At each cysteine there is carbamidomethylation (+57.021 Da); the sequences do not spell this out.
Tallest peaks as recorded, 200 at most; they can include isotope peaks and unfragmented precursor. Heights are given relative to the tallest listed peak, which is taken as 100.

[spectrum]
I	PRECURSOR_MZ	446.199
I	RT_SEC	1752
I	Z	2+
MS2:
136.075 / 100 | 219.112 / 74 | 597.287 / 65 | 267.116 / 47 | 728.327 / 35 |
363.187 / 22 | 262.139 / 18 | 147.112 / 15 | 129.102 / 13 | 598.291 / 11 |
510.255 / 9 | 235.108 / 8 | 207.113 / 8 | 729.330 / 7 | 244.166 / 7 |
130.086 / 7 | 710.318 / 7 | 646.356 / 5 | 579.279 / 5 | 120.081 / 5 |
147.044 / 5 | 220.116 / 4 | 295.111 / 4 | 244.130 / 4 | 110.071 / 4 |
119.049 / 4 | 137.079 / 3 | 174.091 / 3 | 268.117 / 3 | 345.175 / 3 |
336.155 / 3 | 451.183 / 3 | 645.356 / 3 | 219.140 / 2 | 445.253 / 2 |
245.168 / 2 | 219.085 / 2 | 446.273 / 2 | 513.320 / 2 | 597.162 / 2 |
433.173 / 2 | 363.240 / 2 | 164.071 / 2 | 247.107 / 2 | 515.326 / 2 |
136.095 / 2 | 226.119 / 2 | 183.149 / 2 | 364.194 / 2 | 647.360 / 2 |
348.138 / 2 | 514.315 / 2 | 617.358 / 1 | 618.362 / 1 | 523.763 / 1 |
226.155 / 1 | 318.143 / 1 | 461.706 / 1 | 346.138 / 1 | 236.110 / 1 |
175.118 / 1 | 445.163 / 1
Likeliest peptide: YMSFTDK [very strong, 99%]
Modifications: none
Matched intensity: 73%
Backbone bonds with an ion: 6 of 6
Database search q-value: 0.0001
Precursor neutral mass: 890.383 Da
Order not fixed by the main ion series: none
What each peak is:
| m/z | ion |
|---|---|
| 147.112 | y1 |
| 262.139 | y2 |
| 363.187 | y3 |
| 510.255 | y4 |
| 597.287 | y5 |
| 728.327 | y6 |
| 295.111 | b2 |
| 129.102 | y1-18 |
| 130.086 | y1-17 |
| 244.130 | y2-18 |
| 345.175 | y3-18 |
| 579.279 | y5-18 |
| 710.318 | y6-18 |
| 267.116 | a2 |
| 207.113 | SF-28 internal |
| 235.108 | SF internal |
| 318.143 | SFT-18 internal |
| 336.155 | SFT internal |
| 451.183 | SFTD internal |
| 120.081 | immonium F |
| 136.075 | immonium Y |
| 137.079 | immonium Y isotope |
| 236.110 | SF internal isotope |
| 268.117 | a2 isotope |
| 364.194 | y3 isotope |
| 598.291 | y5 isotope |
| 729.330 | y6 isotope |

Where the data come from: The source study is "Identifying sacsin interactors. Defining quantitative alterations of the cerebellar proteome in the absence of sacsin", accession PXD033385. Organisms in this study: Homo sapiens and Mus musculus. Conditions of this sample: strain: C57BL/6; material: cerebellum; genotype: Sacs knockout; extract: whole tissue lysate (8 M urea); method: Orbitrap Exploris 480. The peptides come from proteins digested with trypsin. Fragmentation = HCD.